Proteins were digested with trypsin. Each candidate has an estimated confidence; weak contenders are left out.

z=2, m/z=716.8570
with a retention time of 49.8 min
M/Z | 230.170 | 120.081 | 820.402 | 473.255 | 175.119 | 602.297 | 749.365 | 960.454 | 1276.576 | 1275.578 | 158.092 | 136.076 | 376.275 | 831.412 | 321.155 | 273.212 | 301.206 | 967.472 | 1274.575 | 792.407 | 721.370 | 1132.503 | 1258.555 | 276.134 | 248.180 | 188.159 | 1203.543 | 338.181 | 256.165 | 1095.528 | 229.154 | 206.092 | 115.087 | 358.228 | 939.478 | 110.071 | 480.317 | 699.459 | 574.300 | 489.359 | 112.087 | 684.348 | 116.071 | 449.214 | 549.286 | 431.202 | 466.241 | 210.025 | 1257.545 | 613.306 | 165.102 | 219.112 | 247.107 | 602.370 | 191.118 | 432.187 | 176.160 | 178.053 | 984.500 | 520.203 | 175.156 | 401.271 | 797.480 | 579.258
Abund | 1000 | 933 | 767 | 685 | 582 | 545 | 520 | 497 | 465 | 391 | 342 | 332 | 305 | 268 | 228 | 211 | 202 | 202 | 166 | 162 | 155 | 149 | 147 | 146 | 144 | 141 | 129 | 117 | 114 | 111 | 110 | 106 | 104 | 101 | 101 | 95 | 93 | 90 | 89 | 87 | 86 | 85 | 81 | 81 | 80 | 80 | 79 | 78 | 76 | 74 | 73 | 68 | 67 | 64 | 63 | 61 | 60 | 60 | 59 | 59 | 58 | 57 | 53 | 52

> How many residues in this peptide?
Peptide length = 10 residues.

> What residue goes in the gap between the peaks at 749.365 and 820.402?
The difference is 71.037, which corresponds to alanine (A), residue mass 71.037.

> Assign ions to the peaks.
y1 +R 175.119
y2 +Y 338.181
y3 +Q 466.241
y4 +F 613.306
y5 +A 684.348
y6 +F 831.412
y7 +E 960.454
y9 +GD 1132.503
b1 +(tmt)-A 301.206
b2 +G 358.228
b3 +D 473.255
b4 +E 602.297
b5 +F 749.365
b6 +A 820.402
b7 +F 967.472
b8 +Q 1095.528
y1-NH3 158.092
y2-NH3 321.155
y3-NH3 449.214
a1 273.212
a4 574.300
a5 721.370
a6 792.407
a7 939.478
internal FA-CO 191.118
internal FA 219.112
internal FQ 276.134
immonium R-NH3 112.087
immonium F 120.081
immonium Y 136.076
cleaved tag 230.170

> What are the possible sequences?
(tmt)-AGDEFAFQYR, almost certain, 99%

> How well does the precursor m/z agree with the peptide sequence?
m/z (calc) = 716.8566; error = +0.6 ppm.

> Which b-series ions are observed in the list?
b1, b2, b3, b4, b5, b6, b7 and b8.

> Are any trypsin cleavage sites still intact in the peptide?
The peptide contains none.

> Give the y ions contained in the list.
y1, y2, y3, y4, y5, y6, y7 and y9.